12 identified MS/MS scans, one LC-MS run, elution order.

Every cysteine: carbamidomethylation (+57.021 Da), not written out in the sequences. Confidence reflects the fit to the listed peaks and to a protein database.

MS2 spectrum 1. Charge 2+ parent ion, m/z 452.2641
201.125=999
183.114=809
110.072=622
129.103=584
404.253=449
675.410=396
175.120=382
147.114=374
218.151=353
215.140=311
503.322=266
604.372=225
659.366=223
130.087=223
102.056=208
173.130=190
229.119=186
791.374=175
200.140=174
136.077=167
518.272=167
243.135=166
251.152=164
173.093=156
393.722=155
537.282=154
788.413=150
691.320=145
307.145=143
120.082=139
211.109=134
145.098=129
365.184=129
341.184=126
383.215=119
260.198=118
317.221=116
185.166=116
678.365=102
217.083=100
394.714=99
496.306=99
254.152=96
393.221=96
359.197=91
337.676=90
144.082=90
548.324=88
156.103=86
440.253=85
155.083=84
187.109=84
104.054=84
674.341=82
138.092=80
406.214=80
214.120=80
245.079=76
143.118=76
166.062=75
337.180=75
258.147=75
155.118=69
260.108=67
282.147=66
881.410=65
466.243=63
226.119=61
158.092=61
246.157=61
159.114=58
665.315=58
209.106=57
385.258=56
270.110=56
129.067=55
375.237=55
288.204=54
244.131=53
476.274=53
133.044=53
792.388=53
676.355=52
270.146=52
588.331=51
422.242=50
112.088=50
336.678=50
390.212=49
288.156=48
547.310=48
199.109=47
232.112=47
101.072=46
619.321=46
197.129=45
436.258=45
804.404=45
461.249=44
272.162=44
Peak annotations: 201.125 (a2); 129.103 (y1-H2O); 404.253 (y4); 675.410 (y7); 147.114 (y1); 218.151 (y2); 503.322 (y5); 604.372 (y6); 130.087 (y1-NH3); 102.056 (a1); 229.119 (b2); 200.140 (y2-H2O); 211.109 (b2-H2O); 317.221 (y3); 359.197 (int. ATVS); 258.147 (int. SVA); 282.147 (b3-H2O); 270.146 (int. TVS-H2O); 288.156 (int. TVS); 272.162 (a3)
Call: EVATVSVAK, probability 0.99
Matched intensity: 36%
Cleavages seen: 7 of 8
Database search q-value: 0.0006
Protein: Peptide hydrolase (APE3, A0A1D8PI95)
Protein positions: 256-264
Species: Candida albicans
Neutral mass: 902.514 Da
Order not fixed by the main ion series: E1-V2

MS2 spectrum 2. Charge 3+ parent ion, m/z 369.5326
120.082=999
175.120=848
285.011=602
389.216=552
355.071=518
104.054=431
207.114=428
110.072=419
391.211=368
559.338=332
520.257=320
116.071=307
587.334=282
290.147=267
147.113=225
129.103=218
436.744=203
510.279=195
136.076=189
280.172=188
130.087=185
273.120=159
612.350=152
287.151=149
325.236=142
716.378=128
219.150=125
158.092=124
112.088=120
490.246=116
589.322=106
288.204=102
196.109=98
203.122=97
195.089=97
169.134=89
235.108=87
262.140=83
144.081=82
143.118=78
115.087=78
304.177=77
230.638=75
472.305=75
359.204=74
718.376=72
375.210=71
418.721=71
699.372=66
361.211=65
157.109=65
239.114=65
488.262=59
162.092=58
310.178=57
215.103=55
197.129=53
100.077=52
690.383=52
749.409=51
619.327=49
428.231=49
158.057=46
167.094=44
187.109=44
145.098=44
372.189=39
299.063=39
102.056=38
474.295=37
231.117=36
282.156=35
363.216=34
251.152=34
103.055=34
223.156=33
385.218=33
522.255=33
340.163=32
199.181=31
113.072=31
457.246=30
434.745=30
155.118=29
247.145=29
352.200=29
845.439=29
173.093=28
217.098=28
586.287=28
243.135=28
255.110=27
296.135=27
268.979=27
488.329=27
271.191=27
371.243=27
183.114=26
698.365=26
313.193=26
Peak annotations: 120.082 (immonium F); 175.120 (y1); 389.216 (y3); 104.054 (immonium M); 207.114 (a2); 391.211 (b3); 559.338 (a5); 520.257 (y4); 587.334 (b5); 290.147 (y2); 436.744 (y7++); 510.279 (y8++); 273.120 (y2-NH3); 716.378 (y6); 158.092 (y1-NH3); 112.088 (immonium R-NH3); 196.109 (b3++); 203.122 (int. VM-CO); 169.134 (int. PV-CO); 235.108 (b2); 304.177 (int. FR); 718.376 (b6); 157.109 (y1-H2O); 488.262 (b4); 215.103 (int. VD); 197.129 (int. PV); 690.383 (a6); 619.327 (y5); 428.231 (y7-NH3++); 187.109 (int. VD-CO); 372.189 (y3-NH3); 231.117 (int. VM); 363.216 (a3); 217.098 (b2-H2O); 698.365 (y6-H2O)
Call: SFRPVMVDR, probability 0.99
Matched intensity: 54%
Cleavages seen: 8 of 8
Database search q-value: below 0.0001
Protein: NADH dehydrogenase [ubiquinone] flavoprotein 1, mitochondrial (NDH51, Q59TD5)
Protein positions: 443-451
Species: Candida albicans
Neutral mass: 1105.576 Da
Order not fixed by the main ion series: none

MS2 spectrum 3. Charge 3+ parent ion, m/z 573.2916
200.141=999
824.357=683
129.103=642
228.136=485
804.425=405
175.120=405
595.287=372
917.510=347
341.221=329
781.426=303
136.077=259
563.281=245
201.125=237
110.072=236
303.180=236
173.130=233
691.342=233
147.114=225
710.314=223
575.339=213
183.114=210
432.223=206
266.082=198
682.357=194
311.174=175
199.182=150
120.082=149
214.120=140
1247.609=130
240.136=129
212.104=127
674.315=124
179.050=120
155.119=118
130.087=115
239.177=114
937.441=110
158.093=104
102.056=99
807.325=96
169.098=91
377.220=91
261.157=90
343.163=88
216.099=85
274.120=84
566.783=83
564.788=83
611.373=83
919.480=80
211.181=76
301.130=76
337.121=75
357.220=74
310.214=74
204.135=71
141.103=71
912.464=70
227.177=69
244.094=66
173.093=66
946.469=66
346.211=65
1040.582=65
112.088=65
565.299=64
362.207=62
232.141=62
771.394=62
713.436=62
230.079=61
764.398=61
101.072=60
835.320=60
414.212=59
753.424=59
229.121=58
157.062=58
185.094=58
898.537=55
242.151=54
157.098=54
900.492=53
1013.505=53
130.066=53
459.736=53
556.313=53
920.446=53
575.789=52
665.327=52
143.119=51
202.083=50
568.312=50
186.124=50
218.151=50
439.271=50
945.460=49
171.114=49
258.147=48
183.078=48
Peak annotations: 824.357 (y7); 175.120 (y1); 595.287 (y5); 781.426 (b7); 136.077 (immonium Y); 303.180 (y3); 710.314 (y6); 432.223 (y4); 682.357 (b6); 311.174 (int. PNV); 214.120 (b2); 1247.609 (y11); 937.441 (y8); 158.093 (y1-NH3); 102.056 (immonium E); 807.325 (y7-NH3); 343.163 (b3); 112.088 (immonium R-NH3); 232.141 (y2); 764.398 (b7-NH3); 414.212 (y4-H2O); 665.327 (b6-NH3); 568.312 (b5); 186.124 (a2); 439.271 (int. KPNV)
Call: VNEKPNVINDYEAGR, probability 0.99
Matched intensity: 31%
Cleavages seen: 13 of 14
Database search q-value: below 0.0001
Protein: Multiprotein-bridging factor 1 (MBF1, Q5A940)
Protein positions: 104-118
Species: Candida albicans
Neutral mass: 1716.853 Da
Order not fixed by the main ion series: V1-N2

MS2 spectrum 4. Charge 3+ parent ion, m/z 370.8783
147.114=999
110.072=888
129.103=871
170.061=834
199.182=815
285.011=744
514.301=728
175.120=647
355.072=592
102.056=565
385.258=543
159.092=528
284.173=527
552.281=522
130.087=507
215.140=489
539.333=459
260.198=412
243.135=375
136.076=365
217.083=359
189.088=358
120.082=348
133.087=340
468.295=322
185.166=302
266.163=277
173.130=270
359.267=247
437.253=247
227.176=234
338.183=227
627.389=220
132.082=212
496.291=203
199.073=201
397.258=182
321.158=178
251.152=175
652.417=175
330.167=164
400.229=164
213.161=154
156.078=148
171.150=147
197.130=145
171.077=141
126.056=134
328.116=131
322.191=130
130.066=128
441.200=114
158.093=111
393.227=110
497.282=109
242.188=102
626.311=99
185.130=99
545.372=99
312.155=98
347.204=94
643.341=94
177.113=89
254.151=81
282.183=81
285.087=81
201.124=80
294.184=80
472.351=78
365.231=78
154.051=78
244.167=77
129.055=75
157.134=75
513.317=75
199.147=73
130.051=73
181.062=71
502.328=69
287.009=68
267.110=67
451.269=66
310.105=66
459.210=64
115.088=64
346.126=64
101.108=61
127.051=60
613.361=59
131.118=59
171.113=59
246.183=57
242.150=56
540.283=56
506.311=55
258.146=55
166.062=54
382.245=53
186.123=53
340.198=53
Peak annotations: 147.114 (y1); 110.072 (immonium H); 129.103 (y1-H2O); 102.056 (immonium E); 284.173 (y2); 130.087 (y1-NH3); 215.140 (a2); 539.333 (y5); 243.135 (b2); 468.295 (y4); 266.163 (y2-H2O); 397.258 (y3); 652.417 (y6); 330.167 (b3); 328.116 (int. ESE-H2O); 322.191 (int. ALH); 441.200 (b4-H2O); 393.227 (int. AALH); 312.155 (b3-H2O); 451.269 (y4-NH3); 459.210 (b4); 346.126 (int. ESE); 101.108 (immonium K)
Call: LESELAALHK, probability 0.99
Matched intensity: 34%
Cleavages seen: 8 of 9
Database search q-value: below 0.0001
Protein: 5-aminolevulinate synthase, mitochondrial (HEM1, O94069)
Protein positions: 185-194
Species: Candida albicans
Neutral mass: 1109.613 Da
Order not fixed by the main ion series: L1-E2

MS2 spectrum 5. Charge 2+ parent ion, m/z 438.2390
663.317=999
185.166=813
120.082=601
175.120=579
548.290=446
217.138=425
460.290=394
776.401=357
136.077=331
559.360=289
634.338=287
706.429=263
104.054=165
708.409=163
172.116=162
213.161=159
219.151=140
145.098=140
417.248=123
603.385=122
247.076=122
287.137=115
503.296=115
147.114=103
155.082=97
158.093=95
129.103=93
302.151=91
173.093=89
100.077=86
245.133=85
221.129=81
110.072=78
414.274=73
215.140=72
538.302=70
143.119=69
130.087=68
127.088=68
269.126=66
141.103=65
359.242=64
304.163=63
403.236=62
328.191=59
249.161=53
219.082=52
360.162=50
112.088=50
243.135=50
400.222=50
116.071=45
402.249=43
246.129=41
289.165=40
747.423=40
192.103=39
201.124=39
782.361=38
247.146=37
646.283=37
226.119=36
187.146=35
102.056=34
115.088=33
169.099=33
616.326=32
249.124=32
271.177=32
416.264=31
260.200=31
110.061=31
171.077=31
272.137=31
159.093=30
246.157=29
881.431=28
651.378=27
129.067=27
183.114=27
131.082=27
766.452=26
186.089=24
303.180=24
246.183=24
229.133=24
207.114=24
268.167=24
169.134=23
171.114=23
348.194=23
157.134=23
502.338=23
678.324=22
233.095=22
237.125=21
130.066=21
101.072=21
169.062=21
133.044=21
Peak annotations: 663.317 (y5); 185.166 (a2); 175.120 (y1); 548.290 (y4); 776.401 (y6); 104.054 (immonium M); 213.161 (b2); 417.248 (y3); 287.137 (y2-NH3); 158.093 (y1-NH3); 304.163 (y2); 328.191 (b3); 360.162 (int. LDM); 112.088 (immonium R-NH3); 400.222 (y3-NH3); 102.056 (immonium E)
Call: VLDMIER, probability 0.99
Matched intensity: 39%
Cleavages seen: 6 of 6
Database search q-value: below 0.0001
Protein: ATP-dependent RNA helicase eIF4A (TIF1, P87206)
Protein positions: 152-158
Species: Candida albicans
Neutral mass: 874.463 Da
Order not fixed by the main ion series: none

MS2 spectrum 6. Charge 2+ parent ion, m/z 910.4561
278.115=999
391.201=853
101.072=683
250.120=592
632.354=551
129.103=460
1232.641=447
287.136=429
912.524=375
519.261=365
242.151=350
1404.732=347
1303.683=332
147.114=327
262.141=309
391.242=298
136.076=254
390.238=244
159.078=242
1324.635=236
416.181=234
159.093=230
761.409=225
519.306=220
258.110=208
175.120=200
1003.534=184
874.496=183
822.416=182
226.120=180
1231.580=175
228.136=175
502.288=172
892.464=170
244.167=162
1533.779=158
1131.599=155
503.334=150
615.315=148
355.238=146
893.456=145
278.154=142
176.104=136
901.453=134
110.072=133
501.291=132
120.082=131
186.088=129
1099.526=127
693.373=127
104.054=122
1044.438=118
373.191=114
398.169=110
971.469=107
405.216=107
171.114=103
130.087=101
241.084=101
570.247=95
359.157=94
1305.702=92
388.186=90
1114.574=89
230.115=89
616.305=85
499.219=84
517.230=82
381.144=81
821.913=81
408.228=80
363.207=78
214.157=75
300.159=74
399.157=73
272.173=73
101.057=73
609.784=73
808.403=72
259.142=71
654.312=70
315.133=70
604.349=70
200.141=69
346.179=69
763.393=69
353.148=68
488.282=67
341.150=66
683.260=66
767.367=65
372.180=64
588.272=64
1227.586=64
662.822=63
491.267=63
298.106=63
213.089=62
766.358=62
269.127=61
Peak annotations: 101.072 (immonium Q); 129.103 (y1-H2O); 1232.641 (y10); 287.136 (b3); 1404.732 (y12); 1303.683 (y11); 147.114 (y1); 262.141 (y2); 390.238 (y3); 159.078 (b2); 416.181 (b4); 761.409 (y6); 1003.534 (y8); 874.496 (y7); 822.416 (y14-H2O++); 1533.779 (y13); 1131.599 (y9); 901.453 (prec-H2O++); 398.169 (b4-H2O); 130.087 (y1-NH3); 359.157 (int. QET); 388.186 (a4); 1114.574 (y9-NH3); 499.219 (b5-H2O); 517.230 (b5); 399.157 (b4-NH3); 259.142 (a3); 315.133 (int. GQE); 341.150 (int. QET-H2O); 372.180 (int. EIE); 588.272 (b6); 269.127 (b3-H2O)
Call: TGQETATQEIEELKDK, probability 0.99
Matched intensity: 36%
Cleavages seen: 12 of 15
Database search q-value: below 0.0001
Protein: Slk19p (KER1, Q5ADT0)
Protein positions: 444-459
Species: Candida albicans
Neutral mass: 1818.898 Da
Order not fixed by the main ion series: T1-G2, E11-L13

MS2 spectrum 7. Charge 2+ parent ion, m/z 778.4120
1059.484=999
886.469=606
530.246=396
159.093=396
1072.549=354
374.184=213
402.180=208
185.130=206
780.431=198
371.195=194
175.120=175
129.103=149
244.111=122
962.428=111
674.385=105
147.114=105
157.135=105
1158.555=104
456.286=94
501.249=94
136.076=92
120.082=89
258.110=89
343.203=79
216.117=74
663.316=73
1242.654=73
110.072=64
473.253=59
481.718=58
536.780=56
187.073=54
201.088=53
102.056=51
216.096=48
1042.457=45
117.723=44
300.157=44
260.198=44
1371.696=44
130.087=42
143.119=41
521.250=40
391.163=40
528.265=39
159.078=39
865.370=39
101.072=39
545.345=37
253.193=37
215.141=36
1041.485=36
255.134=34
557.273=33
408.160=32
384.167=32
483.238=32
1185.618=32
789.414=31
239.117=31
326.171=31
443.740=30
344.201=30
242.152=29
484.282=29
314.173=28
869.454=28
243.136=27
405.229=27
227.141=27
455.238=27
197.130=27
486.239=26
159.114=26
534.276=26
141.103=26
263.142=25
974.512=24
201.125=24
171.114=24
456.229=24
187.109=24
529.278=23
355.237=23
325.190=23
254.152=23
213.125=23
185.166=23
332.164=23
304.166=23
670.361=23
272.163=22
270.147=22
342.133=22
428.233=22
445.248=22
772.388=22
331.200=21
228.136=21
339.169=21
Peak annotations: 886.469 (y7); 159.093 (immonium W); 1072.549 (y8); 185.130 (b2); 371.195 (b4); 175.120 (y1); 674.385 (y5); 157.135 (a2); 456.286 (a5); 258.110 (int. AEG); 343.203 (a4); 1242.654 (y10); 536.780 (y8++); 102.056 (immonium E); 300.157 (int. EGI); 1371.696 (y11); 528.265 (y8-NH3++); 545.345 (y4); 789.414 (y6); 443.740 (y7++); 484.282 (b5); 314.173 (b3); 486.239 (int. EGIW); 304.166 (y2); 670.361 (b6); 342.133 (int. PDE); 772.388 (y6-NH3)
Call: IAEGIWPDEIKER, probability 0.99
Matched intensity: 38%
Cleavages seen: 10 of 12
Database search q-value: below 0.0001
Protein: Dolichyl-diphosphooligosaccharide--protein glycosyltransferase subunit STT3 (STT3, Q5ALU8)
Protein positions: 623-635
Species: Candida albicans
Neutral mass: 1554.809 Da
Order not fixed by the main ion series: I1-A2, I10-K11

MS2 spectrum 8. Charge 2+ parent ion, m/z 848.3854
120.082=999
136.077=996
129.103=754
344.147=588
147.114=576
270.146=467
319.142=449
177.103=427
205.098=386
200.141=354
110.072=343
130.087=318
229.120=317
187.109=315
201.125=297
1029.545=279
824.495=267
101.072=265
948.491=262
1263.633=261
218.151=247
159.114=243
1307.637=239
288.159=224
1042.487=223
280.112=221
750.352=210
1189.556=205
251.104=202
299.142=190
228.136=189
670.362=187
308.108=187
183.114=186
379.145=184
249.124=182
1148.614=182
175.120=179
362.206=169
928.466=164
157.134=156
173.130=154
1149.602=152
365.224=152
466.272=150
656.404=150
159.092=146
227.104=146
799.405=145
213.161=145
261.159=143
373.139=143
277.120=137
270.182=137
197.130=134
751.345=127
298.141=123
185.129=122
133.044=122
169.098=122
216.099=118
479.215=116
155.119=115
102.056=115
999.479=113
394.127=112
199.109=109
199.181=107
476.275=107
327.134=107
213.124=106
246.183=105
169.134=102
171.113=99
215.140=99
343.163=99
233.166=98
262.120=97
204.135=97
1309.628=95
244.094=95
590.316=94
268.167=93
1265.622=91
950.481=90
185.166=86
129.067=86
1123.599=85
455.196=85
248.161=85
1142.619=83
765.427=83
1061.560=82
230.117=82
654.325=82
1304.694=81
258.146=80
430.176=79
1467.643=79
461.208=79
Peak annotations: 120.082 (immonium F); 136.077 (immonium Y); 129.103 (y1-H2O); 344.147 (b3); 147.114 (y1); 200.141 (y2-H2O); 130.087 (y1-NH3); 229.120 (b2); 201.125 (a2); 218.151 (y2); 1042.487 (y9); 1189.556 (y10); 670.362 (y6); 365.224 (y3); 466.272 (y4); 799.405 (y7); 373.139 (int. NEE); 102.056 (immonium E); 394.127 (int. DDY); 1467.643 (y12)
Call: IDDYFNEEGFTFAK, probability 0.99
Matched intensity: 36%
Cleavages seen: 10 of 13
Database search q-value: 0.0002
Protein: Uncharacterized protein (CAALFM_C303080WA, Q5AEG3)
Protein positions: 78-91
Species: Candida albicans
Neutral mass: 1694.756 Da
Order not fixed by the main ion series: I1-D2, N6-E7, G9-F10

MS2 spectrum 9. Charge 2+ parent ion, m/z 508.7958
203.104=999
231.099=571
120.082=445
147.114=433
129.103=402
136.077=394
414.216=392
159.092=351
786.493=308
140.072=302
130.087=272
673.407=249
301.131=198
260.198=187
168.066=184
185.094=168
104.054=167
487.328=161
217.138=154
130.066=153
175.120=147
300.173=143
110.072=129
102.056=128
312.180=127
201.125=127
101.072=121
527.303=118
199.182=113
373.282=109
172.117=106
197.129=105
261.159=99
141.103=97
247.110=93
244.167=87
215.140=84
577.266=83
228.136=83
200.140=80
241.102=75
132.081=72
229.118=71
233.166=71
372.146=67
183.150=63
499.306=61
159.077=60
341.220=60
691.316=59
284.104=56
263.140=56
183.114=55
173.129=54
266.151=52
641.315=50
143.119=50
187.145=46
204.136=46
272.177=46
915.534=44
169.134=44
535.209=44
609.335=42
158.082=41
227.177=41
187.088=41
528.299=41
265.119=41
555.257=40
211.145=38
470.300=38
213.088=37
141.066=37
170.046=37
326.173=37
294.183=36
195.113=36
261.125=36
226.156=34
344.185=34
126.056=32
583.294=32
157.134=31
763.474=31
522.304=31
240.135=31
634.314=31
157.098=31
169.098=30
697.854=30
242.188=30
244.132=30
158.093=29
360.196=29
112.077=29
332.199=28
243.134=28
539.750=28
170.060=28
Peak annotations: 203.104 (a2); 231.099 (b2); 147.114 (y1); 129.103 (y1-H2O); 414.216 (int. LWN); 159.092 (immonium W); 786.493 (y6); 130.087 (y1-NH3); 673.407 (y5); 260.198 (y2); 487.328 (y4); 102.056 (immonium E); 527.303 (int. LWNL); 373.282 (y3); 244.167 (y4++); 341.220 (int. NLL); 915.534 (y7); 470.300 (y4-NH3); 213.088 (b2-H2O); 326.173 (b3-H2O); 344.185 (b3); 242.188 (y2-H2O)
Call: TELWNLLK, probability 0.99
Matched intensity: 45%
Cleavages seen: 7 of 7
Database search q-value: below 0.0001
Protein: Peroxin-3 (PEX3, A0A1D8PE25)
Protein positions: 142-149
Species: Candida albicans
Neutral mass: 1015.577 Da
Order not fixed by the main ion series: none

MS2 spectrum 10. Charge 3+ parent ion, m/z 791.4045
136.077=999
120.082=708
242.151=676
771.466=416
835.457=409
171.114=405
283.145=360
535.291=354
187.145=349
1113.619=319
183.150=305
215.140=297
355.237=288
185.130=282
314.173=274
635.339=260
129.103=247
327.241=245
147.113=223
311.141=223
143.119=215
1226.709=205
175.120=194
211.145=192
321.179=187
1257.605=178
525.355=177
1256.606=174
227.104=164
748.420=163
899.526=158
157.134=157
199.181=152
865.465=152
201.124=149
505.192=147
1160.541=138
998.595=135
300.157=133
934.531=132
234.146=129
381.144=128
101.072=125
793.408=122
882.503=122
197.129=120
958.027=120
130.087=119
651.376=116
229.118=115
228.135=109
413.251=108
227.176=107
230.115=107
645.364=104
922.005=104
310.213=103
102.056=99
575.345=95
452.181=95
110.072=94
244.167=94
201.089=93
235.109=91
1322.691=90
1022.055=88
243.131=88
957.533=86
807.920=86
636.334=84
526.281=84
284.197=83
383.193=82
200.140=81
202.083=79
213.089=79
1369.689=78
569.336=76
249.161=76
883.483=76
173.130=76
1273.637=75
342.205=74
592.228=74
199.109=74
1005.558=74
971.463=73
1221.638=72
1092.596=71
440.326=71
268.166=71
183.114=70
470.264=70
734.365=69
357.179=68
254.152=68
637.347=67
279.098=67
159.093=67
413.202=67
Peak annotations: 136.077 (immonium Y); 835.457 (y8); 185.130 (b2); 314.173 (b3); 635.339 (y6); 129.103 (y1-H2O); 147.113 (y1); 321.179 (y3); 748.420 (y7); 157.134 (a2); 505.192 (int. PEYD); 300.157 (int. AEV); 934.531 (y9); 234.146 (y2); 130.087 (y1-NH3); 102.056 (immonium E); 342.205 (int. EVL); 1005.558 (y10)
Call: IAEVLSYSPEYDAVSLSNISSK, probability 0.90
Matched intensity: 25%
Cleavages seen: 10 of 21
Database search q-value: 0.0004
Protein: Mitochondrial 54S ribosomal protein YmL40 (MRPL40, Q5A6S0)
Protein positions: 75-96
Species: Candida albicans
Neutral mass: 2371.192 Da
Order not fixed by the main ion series: I1-A2, V4-D12, S17-I19
Probably mixed in: LGALLDVQPVSEIVK, 2+, precursor 790.97. Ions: 171.114 (b2); 242.151 (b3); 355.237 (b4); 575.345 (y5); 771.466 (y7); 899.526 (y8); 998.595 (y9); 1113.619 (y10); 1226.709 (y11)

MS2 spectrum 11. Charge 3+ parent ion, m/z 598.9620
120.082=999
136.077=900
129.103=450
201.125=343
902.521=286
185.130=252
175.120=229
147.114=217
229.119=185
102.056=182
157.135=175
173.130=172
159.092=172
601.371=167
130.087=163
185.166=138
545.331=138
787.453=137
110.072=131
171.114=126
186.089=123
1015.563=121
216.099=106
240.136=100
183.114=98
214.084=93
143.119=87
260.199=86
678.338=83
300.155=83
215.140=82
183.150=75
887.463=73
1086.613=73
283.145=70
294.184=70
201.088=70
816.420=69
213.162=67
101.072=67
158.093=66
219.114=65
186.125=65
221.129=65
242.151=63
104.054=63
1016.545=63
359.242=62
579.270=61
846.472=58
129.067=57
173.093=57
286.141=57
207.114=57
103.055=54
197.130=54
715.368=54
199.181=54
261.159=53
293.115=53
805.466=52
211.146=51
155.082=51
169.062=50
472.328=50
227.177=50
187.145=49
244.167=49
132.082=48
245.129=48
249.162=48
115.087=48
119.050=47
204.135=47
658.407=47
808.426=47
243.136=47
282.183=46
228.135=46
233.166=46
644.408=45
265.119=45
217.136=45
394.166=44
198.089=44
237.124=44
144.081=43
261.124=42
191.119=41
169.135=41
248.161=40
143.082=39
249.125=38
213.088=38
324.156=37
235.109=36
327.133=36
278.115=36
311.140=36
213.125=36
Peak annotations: 120.082 (immonium F); 136.077 (immonium Y); 129.103 (y1-H2O); 147.114 (y1); 102.056 (immonium E); 130.087 (y1-NH3); 216.099 (int. GSA); 260.199 (y2); 887.463 (y7); 816.420 (y6); 715.368 (y5); 394.166 (int. TYE); 198.089 (int. GSA-H2O); 327.133 (b4)
Call: DGPGSALYFATYEYLK, probability 0.90
Matched intensity: 34%
Cleavages seen: 6 of 15
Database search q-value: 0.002
Protein: Mitochondrial thiamine pyrophosphate carrier 1 (CRC1, Q5A967)
Protein positions: 171-186
Species: Candida albicans
Neutral mass: 1793.864 Da
Order not fixed by the main ion series: D1-G4, S5-F9, Y12-Y14

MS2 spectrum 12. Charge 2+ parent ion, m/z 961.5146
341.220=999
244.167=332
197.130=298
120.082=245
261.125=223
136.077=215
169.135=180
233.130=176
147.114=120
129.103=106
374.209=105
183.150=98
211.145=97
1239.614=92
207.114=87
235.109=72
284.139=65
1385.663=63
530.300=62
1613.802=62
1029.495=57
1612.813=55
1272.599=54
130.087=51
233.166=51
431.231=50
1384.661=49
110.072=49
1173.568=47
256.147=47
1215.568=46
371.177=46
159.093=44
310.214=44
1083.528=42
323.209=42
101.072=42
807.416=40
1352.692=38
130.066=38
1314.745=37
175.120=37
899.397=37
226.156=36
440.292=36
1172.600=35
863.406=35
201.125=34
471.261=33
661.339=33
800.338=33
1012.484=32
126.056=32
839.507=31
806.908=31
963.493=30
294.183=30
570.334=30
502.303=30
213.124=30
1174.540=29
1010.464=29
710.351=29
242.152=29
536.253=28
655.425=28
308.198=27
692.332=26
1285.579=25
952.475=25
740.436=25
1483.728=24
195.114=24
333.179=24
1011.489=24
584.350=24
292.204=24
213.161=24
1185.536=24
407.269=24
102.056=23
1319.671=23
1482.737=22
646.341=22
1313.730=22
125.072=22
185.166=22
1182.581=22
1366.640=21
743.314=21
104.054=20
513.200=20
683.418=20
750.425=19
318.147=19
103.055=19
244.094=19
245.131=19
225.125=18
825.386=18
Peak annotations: 341.220 (y3); 244.167 (y2); 197.130 (b2); 120.082 (immonium F); 261.125 (int. PY); 136.077 (immonium Y); 169.135 (a2); 233.130 (int. PY-CO); 147.114 (y1); 129.103 (y1-H2O); 374.209 (int. LPY); 183.150 (int. PL-CO); 211.145 (int. PL); 1239.614 (y11); 530.300 (int. PYIGV); 1613.802 (y14 13C); 1612.813 (y14); 130.087 (y1-NH3); 431.231 (int. PYIG); 310.214 (b3); 1083.528 (y9); 323.209 (y3-H2O); 807.416 (y14++ 13C); 1352.692 (y12); 226.156 (y2-H2O); 440.292 (y4); 1172.600 (b11); 471.261 (int. PLPY); 661.339 (int. PYIGVM); 839.507 (b8); 806.908 (y14++); 294.183 (int. VPP); 570.334 (b5); 655.425 (a6); 308.198 (int. PLP); 952.475 (y8); 740.436 (b7); 1483.728 (b13 13C); 195.114 (int. PP); 584.350 (int. PLPYI); 292.204 (b3-H2O); 407.269 (b4); 1319.671 (b12); 1482.737 (b13); 1182.581 (y10); 104.054 (immonium M); 513.200 (int. SDFY); 683.418 (b6); 750.425 (y6); 318.147 (int. VMS)
Call: VPLPYIGVMSDFYVPPK, probability 0.99
Matched intensity: 72%
Cleavages seen: 14 of 16
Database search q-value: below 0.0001
Protein: Uncharacterized protein (CAALFM_C306050CA, A0A1D8PKI6)
Protein positions: 54-70
Species: Candida albicans
Neutral mass: 1921.015 Da
Order not fixed by the main ion series: V1-P2, S10-D11

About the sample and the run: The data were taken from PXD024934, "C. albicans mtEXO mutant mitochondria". Species of origin: Candida albicans. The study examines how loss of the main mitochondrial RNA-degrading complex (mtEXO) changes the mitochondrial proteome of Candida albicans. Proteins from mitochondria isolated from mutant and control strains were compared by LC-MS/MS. Sample conditions: material: isolated mitochondria; extract: FASP trypsin digest. Digestion was done with trypsin. Peptides were fragmented with HCD and the spectra were recorded on LTQ Orbitrap Elite.